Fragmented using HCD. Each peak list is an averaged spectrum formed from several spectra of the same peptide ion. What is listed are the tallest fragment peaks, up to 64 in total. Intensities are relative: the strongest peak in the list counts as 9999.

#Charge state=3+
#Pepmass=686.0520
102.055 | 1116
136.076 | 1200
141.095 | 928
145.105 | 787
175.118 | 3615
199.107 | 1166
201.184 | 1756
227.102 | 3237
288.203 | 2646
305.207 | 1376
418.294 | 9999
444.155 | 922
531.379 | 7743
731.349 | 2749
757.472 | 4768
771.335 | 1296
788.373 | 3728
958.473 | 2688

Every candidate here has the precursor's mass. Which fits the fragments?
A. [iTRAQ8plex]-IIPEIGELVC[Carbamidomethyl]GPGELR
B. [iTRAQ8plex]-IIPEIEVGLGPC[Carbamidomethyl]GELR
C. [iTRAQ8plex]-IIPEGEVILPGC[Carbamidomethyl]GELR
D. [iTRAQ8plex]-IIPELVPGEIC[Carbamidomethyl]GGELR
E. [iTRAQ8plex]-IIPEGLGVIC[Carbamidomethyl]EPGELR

Selected: B, [iTRAQ8plex]-IIPEIEVGLGPC[Carbamidomethyl]GELR.

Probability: 0.99
Fragment ions: y1 175.118; y2 288.203; y6 731.349; y7 788.373; y9 958.473; b1 418.294; b2 531.379; b4 757.472; y7-NH3 771.335; internal-PE-CO 199.107; internal-PE 227.102; internal-PC[Carbamidomethyl]GE 444.155; imm E 102.055; cleaved tag 305.207